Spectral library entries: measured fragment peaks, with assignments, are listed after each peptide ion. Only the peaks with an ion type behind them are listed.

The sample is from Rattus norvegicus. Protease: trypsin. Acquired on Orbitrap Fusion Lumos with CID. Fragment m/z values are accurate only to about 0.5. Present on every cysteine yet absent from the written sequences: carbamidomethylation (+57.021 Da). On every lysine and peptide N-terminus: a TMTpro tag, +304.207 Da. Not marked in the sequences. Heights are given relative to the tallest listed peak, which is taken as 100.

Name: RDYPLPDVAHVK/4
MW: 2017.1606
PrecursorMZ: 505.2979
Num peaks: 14
288.67 10 b2(2+)
344.33 28 y3(2+)
370.37 6 b3(2+)
429.42 37 y5(2+)
451.32 76 y1
452.29 14 y1 13C
490.41 55 b10(3+)
535.58 12 y7(2+)
550.40 49 y2
551.37 10 y2 13C
581.29 62 b7(2+)
630.76 22 b8(2+)
666.33 100 b9(2+)
735.07 23 b10(2+)
Probability: 99%

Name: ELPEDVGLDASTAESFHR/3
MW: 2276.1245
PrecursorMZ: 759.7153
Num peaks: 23
444.75 26 b5(2+)
546.24 53 y4
547.28 85 b2
645.90 28 y12(2+)
675.27 52 y5
695.48 33 y13(2+)
746.44 59 y6
773.43 21 b4
793.06 21 b13-H2O(2+)
847.40 44 y7
848.35 22 y7 13C
888.47 100 b5
889.42 24 b5 13C
934.45 81 y8
935.46 26 y8 13C
987.54 55 b6
988.48 20 b6 13C
1005.50 38 y9
1044.54 61 b7
1052.14 37 b17(2+)
1120.48 59 y10
1121.52 22 y10 13C
1272.64 22 b9
Probability: 99%

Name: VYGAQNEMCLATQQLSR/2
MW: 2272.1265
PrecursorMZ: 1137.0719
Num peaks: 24
376.33 35 a1
404.35 100 b1
567.37 46 b2
624.40 35 b3
695.44 36 b4
732.44 61 y6
733.41 37 y6 13C
803.42 63 y7
804.44 40 y7 13C
823.46 43 b5
916.54 28 y8
937.56 41 b6
938.47 29 b6 13C
1066.57 54 b7
1067.59 39 b7 13C
1076.58 50 y9
1197.67 35 b8
1198.62 31 b8 13C
1207.59 44 y10
1450.65 31 y12
1470.73 22 b10
1541.78 26 b11
1706.81 28 y15
1869.85 47 y16
Probability: 99%

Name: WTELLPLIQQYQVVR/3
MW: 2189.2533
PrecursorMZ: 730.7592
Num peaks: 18
474.37 16 b5(2+)
501.32 19 y4
579.34 17 b7(2+)
622.46 100 y10(2+)
636.03 32 b8(2+)
664.39 32 y5
690.98 15 b9-H2O(2+)
699.82 21 b9(2+)
763.98 18 b10(2+)
792.46 21 y6
834.51 19 b4
845.55 40 b11(2+)
920.52 29 y7
947.55 91 b5
948.57 31 b5 13C
959.22 64 b13(2+)
1008.54 23 b14(2+)
1243.73 18 y10
Probability: 99%

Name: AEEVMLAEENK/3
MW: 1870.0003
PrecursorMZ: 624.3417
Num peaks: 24
432.87 18 b5(2+)
451.32 44 y1
452.24 10 y1 13C
489.40 66 b6(2+)
524.94 100 b7(2+)
548.37 17 y2-NH3
565.38 60 y2
566.36 11 y2 13C
589.36 43 b8(2+)
606.35 23 a3
618.38 15 precursor-H2O(3+)
654.03 35 b9(2+)
677.41 15 y3-NH3
694.41 30 y3
695.41 9 y3 13C
733.42 15 b4
806.42 10 y4-NH3
823.43 17 y4
864.44 28 b5
865.46 8 b5 13C
977.54 31 b6
978.54 12 b6 13C
1048.55 21 b7
1049.52 8 b7 13C
Probability: 99%